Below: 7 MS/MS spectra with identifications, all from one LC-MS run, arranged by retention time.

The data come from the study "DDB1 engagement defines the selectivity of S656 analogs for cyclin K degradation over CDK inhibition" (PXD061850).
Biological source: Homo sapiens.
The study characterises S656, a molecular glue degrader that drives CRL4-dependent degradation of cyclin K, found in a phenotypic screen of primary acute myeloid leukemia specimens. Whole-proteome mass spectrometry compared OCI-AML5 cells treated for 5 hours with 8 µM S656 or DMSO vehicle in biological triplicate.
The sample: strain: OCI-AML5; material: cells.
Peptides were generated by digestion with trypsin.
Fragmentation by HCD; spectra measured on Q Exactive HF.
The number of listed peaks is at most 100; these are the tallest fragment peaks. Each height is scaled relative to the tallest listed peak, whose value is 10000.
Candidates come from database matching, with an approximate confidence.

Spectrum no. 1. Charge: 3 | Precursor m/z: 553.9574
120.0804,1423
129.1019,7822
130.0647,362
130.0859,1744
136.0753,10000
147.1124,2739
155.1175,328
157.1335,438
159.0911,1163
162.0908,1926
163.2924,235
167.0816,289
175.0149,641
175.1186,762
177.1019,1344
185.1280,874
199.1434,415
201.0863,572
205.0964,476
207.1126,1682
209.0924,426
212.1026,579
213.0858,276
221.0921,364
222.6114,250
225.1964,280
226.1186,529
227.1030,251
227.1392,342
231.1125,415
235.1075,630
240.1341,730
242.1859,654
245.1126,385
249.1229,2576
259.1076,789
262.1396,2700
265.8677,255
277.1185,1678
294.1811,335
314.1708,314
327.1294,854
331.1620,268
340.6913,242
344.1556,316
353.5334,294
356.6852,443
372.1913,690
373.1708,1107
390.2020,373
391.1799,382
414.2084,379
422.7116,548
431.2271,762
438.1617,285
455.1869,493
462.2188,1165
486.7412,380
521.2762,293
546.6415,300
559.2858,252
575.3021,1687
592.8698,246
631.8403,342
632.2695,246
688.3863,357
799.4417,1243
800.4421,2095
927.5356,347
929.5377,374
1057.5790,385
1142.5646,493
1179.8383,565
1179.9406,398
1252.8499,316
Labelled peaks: y1-H2O at 129.10, y1-NH3 at 130.09, imm Y at 136.08, y1 at 147.11, int LA-CO at 157.13, a1 at 162.09, int LA at 185.13, int AE at 201.09, int PN at 212.10, int LK at 242.19, y2-NH3 at 245.11, a2 at 249.12, b2-H2O at 259.11, y2 at 262.14, b2 at 277.12, int LAE at 314.17, int PND at 327.13, b6-NH3²⁺ at 356.69, b3-H2O at 372.19, y3-H2O at 373.17, b3 at 390.20, y3 at 391.18, b7²⁺ at 422.71, int PNDQ at 455.19, y4 at 462.22, b8²⁺ at 486.74, y5 at 575.30, y6 at 688.39, y10 at 1142.56
Best candidate: [+26.0157]-YSLKPNDQILAEDK (high, 85%)
Modified residues: an acetaldehyde adduct on the N-terminus; Share of listed intensity explained: 65%; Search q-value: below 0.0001; From protein: Adenosine kinase (ADK, P55263); Location: 48-61; Order not shown by the fragments: Y1-S2, P5-D7

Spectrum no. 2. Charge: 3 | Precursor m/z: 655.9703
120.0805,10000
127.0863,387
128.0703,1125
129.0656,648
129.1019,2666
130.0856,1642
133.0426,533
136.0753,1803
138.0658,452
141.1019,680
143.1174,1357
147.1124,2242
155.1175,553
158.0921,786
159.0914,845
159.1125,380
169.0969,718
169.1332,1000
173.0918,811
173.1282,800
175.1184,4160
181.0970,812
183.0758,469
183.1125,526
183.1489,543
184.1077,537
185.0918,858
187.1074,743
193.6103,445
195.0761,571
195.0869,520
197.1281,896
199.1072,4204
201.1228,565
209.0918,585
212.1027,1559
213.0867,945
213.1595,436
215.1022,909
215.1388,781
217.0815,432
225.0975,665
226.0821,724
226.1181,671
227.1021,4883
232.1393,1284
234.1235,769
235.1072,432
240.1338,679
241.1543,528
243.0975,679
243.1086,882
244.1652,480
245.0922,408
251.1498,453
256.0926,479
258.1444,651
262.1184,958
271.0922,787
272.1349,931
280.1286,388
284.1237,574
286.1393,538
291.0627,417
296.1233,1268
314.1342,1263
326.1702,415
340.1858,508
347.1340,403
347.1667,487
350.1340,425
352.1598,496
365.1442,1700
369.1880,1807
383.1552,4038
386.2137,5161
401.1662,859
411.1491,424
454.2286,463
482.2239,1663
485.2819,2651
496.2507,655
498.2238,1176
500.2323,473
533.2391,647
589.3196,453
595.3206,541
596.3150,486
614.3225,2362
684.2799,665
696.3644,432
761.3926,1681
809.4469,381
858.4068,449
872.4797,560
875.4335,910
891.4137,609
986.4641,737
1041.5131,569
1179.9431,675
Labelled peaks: imm F at 120.08, a1 at 128.07, y1-NH3 at 158.09, int SV-CO at 159.11, int SV-H2O at 169.10, int VP-CO at 169.13, y1 at 175.12, int PN-CO at 184.11, int SV at 187.11, y3²⁺ at 193.61, int VP at 197.13, a2 at 199.11, b2-H2O at 209.09, int PN at 212.10, b2 at 227.10, int FN-CO at 234.12, int NQ at 243.11, int FN at 262.12, y2-NH3 at 272.13, a3 at 286.14, b3-H2O at 296.12, b3 at 314.13, int EVP at 326.17, int SDF at 350.13, y3-NH3 at 369.19, b4-H2O at 383.16, y3 at 386.21, b4 at 401.17, b5-H2O at 482.22, y4 at 485.28, b5 at 500.23, y5-H2O at 596.32, y5 at 614.32, b7-H2O at 684.28, y6 at 761.39, y7-NH3 at 858.41, y7 at 875.43, y8-NH3 at 986.46
Best candidate: [+26.0157]-EASSVSDFNQNFEVPNR (high, 90%)
Modified residues: an acetaldehyde adduct on the N-terminus; Share of listed intensity explained: 58%; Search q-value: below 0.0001; From protein: Myeloid cell nuclear differentiation antigen (MNDA, P41218); Location: 282-298; Order not shown by the fragments: E1-A2, S6-Q10, P15-N16

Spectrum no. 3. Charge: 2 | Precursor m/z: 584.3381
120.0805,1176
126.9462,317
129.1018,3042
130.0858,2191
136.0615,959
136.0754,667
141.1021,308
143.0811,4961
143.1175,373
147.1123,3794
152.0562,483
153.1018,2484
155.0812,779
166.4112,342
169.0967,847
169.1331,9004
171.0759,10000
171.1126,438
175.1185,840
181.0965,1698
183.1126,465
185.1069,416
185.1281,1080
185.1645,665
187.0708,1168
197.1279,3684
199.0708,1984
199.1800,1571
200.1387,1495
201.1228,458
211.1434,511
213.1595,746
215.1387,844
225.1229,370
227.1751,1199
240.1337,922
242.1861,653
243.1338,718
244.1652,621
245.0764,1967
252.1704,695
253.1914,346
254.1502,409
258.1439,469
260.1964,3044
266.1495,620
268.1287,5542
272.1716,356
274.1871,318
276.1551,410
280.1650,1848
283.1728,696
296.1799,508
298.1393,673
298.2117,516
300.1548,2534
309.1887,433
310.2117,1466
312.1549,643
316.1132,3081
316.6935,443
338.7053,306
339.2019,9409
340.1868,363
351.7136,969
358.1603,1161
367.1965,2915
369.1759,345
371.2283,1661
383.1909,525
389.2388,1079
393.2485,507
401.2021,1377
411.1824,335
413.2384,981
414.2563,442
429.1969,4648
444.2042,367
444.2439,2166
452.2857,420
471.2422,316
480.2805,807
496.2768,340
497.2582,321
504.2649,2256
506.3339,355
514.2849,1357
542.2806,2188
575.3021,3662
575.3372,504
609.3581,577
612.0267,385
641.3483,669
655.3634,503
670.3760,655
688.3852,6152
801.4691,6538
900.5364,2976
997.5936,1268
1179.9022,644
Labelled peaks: y1-H2O at 129.10, y1-NH3 at 130.09, a2 at 143.08, y1 at 147.11, b2 at 171.08, a3 at 240.13, y2-H2O at 242.19, int GPV at 254.15, y2 at 260.20, b3 at 268.13, int ILA at 298.21, int LAD at 300.15, int PVI at 310.21, int ADE at 316.11, a4 at 339.20, int DEI at 358.16, b4 at 367.20, y3-H2O at 371.23, y3 at 389.24, int ILAD at 413.24, int LADE at 429.20, a5 at 452.29, b5 at 480.28, y4 at 504.26, y5 at 575.30, int PVILAD at 609.36, y6-H2O at 670.38, y6 at 688.39, y7 at 801.47, y8 at 900.54, y9 at 997.59
Best candidate: [+26.0157]-SGPVILADEIK (high, 90%)
Modified residues: an acetaldehyde adduct on the N-terminus; Share of listed intensity explained: 58%; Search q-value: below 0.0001; From protein: Arfaptin-1 (ARFIP1, P53367); Location: 108-118; Order not shown by the fragments: S1-G2

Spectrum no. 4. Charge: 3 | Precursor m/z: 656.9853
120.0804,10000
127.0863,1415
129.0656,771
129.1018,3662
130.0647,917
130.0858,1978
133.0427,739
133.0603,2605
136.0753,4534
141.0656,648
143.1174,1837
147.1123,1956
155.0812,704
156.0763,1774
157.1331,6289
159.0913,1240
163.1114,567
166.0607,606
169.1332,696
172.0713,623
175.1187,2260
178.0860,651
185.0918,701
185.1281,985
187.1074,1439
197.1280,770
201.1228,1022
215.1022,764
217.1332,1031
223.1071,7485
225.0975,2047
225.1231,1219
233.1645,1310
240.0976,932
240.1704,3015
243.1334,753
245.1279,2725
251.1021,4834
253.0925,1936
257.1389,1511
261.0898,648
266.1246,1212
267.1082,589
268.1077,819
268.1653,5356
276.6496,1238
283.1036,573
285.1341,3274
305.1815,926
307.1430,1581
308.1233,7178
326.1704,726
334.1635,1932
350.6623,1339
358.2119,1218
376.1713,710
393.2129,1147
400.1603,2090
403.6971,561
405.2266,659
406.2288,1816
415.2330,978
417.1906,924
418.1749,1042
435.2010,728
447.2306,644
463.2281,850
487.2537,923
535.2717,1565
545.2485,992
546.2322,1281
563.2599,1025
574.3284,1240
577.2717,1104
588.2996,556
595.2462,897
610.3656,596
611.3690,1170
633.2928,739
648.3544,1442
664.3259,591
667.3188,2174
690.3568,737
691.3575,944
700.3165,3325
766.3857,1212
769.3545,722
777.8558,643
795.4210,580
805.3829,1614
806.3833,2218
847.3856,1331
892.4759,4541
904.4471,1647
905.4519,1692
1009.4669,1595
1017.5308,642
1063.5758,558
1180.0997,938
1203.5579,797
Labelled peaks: imm F at 120.08, y1-H2O at 129.10, y1-NH3 at 130.09, imm C(cam) at 133.04, y1 at 147.11, a2 at 240.17, b2 at 268.17, b4²⁺ at 276.65, y2 at 307.14, b5²⁺ at 334.16, y5²⁺ at 350.66, int FHD at 400.16, b3 at 415.23, y3-H2O at 417.19, y3-NH3 at 418.17, y3 at 435.20, y4-H2O at 545.25, y4-NH3 at 546.23, y4 at 563.26, b5 at 667.32, y5 at 700.32, b6 at 766.39, y13²⁺ at 777.86, y6 at 847.39, b9 at 1009.47, y10 at 1203.56
Best candidate: [+26.0157]-LQFHDVAGDIFHQQC[+57.0215]K (high, 85%)
Modified residues: an acetaldehyde adduct on the N-terminus and carbamidomethylation on C15; Share of listed intensity explained: 32%; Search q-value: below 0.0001; From protein: Glucose-6-phosphate 1-dehydrogenase (G6PD, P11413); Location: 371-386; Order not shown by the fragments: L1-Q2, A7-D9

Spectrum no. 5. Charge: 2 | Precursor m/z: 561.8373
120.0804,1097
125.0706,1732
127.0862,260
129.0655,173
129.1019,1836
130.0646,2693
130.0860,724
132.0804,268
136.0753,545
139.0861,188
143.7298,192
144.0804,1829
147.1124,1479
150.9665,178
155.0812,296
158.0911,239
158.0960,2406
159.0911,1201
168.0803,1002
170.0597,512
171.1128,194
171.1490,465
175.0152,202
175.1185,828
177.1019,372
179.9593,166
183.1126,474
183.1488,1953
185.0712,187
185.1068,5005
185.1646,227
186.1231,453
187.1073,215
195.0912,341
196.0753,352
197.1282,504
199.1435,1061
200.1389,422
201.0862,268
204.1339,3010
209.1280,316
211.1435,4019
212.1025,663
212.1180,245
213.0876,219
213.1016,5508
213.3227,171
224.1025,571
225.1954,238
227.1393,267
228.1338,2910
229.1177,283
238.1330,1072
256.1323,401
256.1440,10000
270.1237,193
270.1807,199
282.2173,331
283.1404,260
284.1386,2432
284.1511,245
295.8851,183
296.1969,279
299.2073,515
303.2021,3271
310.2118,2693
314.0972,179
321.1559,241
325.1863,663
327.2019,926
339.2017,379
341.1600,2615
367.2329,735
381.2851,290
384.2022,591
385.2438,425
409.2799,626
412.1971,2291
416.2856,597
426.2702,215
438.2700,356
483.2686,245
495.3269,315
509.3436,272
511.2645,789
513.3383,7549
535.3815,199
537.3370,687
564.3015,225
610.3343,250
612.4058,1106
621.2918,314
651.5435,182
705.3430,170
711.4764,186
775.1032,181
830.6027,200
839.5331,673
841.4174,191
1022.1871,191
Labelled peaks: y1-H2O at 129.10, y1-NH3 at 130.09, y1 at 147.11, imm W at 159.09, y2-H2O at 186.12, y2-NH3 at 187.11, y2 at 204.13, int GAV at 228.13, a2 at 256.14, int AVV at 270.18, b2 at 284.14, int VVP at 296.20, y3 at 303.20, int VPL at 310.21, int GAVV at 327.20, b3 at 341.16, int AVVP at 367.23, a4 at 384.20, int VVPL at 409.28, b4 at 412.20, y4 at 416.29, a5 at 483.27, b5 at 511.26, y5 at 513.34, b6 at 610.33, y6 at 612.41, y7 at 711.48, y9 at 839.53
Best candidate: [+26.0157]-AWGAVVPLVGK (high, 90%)
Modified residues: an acetaldehyde adduct on the N-terminus; Share of listed intensity explained: 51%; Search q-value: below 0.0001; From protein: CYFIP-related Rac1 interactor B (CYRIB, Q9NUQ9); Location: 79-89; Order not shown by the fragments: A1-W2

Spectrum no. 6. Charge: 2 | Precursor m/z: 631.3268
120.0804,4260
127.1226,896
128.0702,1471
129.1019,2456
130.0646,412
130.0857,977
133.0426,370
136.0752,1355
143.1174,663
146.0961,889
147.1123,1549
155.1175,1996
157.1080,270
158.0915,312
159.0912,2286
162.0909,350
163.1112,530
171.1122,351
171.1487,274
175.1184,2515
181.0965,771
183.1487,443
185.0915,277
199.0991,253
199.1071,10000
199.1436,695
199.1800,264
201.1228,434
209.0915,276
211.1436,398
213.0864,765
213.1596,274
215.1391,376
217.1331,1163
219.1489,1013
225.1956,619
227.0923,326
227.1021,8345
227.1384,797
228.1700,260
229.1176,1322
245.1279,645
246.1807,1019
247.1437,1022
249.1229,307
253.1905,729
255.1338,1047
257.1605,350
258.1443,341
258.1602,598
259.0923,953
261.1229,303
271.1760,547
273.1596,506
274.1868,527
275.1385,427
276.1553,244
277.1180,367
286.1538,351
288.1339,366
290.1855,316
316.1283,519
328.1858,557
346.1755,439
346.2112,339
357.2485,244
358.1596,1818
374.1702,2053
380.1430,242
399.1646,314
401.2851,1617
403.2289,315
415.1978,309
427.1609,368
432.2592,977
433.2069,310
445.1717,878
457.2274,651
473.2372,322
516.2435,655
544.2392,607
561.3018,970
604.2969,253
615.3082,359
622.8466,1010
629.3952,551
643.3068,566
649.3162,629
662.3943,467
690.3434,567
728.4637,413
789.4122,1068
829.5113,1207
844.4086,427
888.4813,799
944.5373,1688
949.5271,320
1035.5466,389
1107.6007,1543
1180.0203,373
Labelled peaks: imm F at 120.08, a1 at 128.07, y1-H2O at 129.10, y1-NH3 at 130.09, y1 at 147.11, imm W at 159.09, int VV-CO at 171.15, a2 at 199.11, int VV at 199.14, int VE-CO at 201.12, b2-H2O at 209.09, int FV-CO at 219.15, b2 at 227.10, y2-H2O at 228.17, int VE at 229.12, y2 at 246.18, int FV at 247.14, int WV-CO at 258.16, int EE at 259.09, int WV at 286.15, int EW-CO at 288.13, int EW at 316.13, int VVE at 328.19, a3 at 346.18, int FVV at 346.21, int VEE at 358.16, b3 at 374.17, int EWV at 415.20, int EEW-H2O at 427.16, y3 at 432.26, int EEW at 445.17, int VVEE at 457.23, b4 at 473.24, int VEEW at 544.24, y4 at 561.30, y5 at 690.34, y6 at 789.41, y7 at 888.48, y8 at 1035.55
Best candidate: [+26.0157]-EAFVVEEWVK (high, 90%)
Modified residues: an acetaldehyde adduct on the N-terminus; Share of listed intensity explained: 59%; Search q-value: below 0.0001; From protein: Coatomer subunit beta' (COPB2, P35606); Location: 803-812; Order not shown by the fragments: E1-A2

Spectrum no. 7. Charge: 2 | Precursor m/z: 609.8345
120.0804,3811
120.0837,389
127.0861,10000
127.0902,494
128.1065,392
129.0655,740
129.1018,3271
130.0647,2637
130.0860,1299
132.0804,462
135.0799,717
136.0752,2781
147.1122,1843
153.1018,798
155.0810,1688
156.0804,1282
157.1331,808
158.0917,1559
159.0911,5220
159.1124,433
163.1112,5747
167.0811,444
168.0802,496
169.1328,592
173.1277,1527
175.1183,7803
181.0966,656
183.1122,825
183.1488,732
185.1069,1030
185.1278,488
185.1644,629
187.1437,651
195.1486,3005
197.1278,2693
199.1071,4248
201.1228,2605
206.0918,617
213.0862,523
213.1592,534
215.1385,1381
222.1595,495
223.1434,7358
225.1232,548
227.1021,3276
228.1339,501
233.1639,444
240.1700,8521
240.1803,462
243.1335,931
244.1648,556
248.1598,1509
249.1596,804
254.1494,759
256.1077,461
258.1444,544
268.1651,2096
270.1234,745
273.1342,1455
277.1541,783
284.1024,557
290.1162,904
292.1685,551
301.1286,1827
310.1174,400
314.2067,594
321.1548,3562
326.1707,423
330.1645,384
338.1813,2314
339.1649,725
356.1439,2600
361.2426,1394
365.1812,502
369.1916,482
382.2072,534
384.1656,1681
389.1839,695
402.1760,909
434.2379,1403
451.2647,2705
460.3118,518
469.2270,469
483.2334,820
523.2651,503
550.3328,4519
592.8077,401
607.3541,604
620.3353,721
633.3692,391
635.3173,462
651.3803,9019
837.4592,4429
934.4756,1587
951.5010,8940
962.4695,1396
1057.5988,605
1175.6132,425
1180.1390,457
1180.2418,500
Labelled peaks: a1 at 127.09, imm Y at 136.08, b1 at 155.08, y1-NH3 at 158.09, imm W at 159.09, int TV-CO at 173.13, y1 at 175.12, int TV-H2O at 183.11, int VL-CO at 185.16, int TV at 201.12, int VL at 213.16, int IN at 228.13, a2 at 240.17, int LY-CO at 249.16, b2 at 268.17, int NW-CO at 273.13, int LY at 277.15, int NW at 301.13, int TVL at 314.21, y2-NH3 at 321.15, y2 at 338.18, b3-NH3 at 365.18, b3 at 382.21, int NWT-H2O at 384.17, int NWT at 402.18, y3-NH3 at 434.24, y3 at 451.26, y4 at 550.33, y5-H2O at 633.37, y5 at 651.38, y6 at 837.46, y7-NH3 at 934.48, y7 at 951.50
Best candidate: [+26.0157]-QINWTVLYR (high, 90%)
Modified residues: an acetaldehyde adduct on the N-terminus; Share of listed intensity explained: 55%; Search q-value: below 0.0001; From protein: Large ribosomal subunit protein eL24 (RPL24, P83731); Location: 48-56; Order not shown by the fragments: none